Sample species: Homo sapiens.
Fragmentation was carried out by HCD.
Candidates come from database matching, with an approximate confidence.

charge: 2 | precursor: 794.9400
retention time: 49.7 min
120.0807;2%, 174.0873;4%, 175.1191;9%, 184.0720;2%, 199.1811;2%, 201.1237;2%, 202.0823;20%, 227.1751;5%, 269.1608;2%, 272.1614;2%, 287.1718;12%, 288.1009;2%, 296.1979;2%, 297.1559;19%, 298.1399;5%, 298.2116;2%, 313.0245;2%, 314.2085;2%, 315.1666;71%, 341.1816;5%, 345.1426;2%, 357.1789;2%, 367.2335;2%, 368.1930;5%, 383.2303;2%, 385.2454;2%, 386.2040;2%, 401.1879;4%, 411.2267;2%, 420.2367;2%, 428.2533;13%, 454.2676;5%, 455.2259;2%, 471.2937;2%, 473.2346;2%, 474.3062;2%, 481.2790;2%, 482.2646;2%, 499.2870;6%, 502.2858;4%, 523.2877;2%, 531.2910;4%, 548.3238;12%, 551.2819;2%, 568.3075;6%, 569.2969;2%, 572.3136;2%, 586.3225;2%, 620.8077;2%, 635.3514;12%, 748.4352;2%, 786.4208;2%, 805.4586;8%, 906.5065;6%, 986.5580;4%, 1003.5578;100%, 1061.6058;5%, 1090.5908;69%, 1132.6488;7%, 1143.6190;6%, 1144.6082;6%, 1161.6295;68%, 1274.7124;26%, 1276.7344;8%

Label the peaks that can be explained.
ion	m/z
y1	175.1191
y4	548.3238
y5	635.3514
y6	748.4352
y7	805.4586
y8	906.5065
y9	1003.5578
y9++	502.2858
y10	1090.5908
y11	1161.6295
y12	1274.7124
b2	202.0823
b3	315.1666
b4	428.2533
b5	499.2870
b6	586.3225
y4-NH3	531.2910
y11-H2O	1143.6190
y11-NH3	1144.6082
y11-H2O++	572.3136
b2-H2O	184.0720
b3-H2O	297.1559
b3-NH3	298.1399
b4-NH3	411.2267
b5-H2O	481.2790
b5-NH3	482.2646
b6-H2O	568.3075
b6-NH3	569.2969
a2	174.0873
a3	287.1718
a5	471.2937
precursor-NH3++	786.4208
internal-LL-CO	199.1811
internal-SL	201.1237
internal-LL	227.1751
internal-LAS	272.1614
internal-SLL-H2O	296.1979
internal-LLA	298.2116
internal-SLL	314.2085
internal-ASPT	357.1789
internal-SLLA	385.2454

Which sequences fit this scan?
1) NSLLASPTGLSPYLR (99%)